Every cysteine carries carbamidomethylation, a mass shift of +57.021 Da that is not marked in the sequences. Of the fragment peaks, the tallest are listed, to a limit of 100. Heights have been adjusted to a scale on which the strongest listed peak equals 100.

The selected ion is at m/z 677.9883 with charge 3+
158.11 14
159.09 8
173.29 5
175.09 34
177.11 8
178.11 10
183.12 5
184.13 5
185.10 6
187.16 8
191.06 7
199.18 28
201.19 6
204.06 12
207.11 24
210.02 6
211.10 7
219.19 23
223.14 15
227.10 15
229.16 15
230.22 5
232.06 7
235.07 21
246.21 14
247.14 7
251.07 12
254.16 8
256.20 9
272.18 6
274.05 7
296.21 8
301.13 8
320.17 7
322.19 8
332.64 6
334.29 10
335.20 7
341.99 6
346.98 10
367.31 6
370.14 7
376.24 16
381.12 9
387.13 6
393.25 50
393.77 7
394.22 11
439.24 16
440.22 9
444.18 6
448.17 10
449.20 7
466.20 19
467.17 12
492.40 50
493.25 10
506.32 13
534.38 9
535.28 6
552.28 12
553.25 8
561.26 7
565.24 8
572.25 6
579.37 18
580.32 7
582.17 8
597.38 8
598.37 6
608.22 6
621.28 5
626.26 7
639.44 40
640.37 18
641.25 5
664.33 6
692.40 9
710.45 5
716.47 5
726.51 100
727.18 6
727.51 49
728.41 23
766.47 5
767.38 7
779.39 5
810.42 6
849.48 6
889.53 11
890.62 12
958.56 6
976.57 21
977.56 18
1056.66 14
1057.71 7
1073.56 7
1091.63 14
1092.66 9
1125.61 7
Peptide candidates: {"LLN[Ammonia-loss]LDGTCADSYSFVFAR": "70%"}
Measured neutral mass: 2030.943 Da
Peak assignments: {"y1": 175.09, "a2": 199.18, "y2-NH3": 229.16, "y2": 246.21, "y3-NH3": 376.24, "y3": 393.25, "y4": 492.40, "y4 M+1": 493.25, "b5-H2O": 534.38, "b5": 552.28, "y10 2+": 582.17, "y5": 639.44, "y5 M+1": 640.37, "b7-H2O": 692.40, "b7": 710.45, "y6": 726.51, "y7": 889.53, "y8-H2O": 958.56, "y8": 976.57, "b10": 1056.66, "b10 M+1": 1057.71, "y9-H2O": 1073.56, "y9": 1091.63, "y9 M+1": 1092.66, "b11-H2O": 1125.61}

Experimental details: Digestion enzyme: trypsin. The fragmentation method was HCD. Low-resolution MS/MS; allow 0.5 m/z on fragment masses.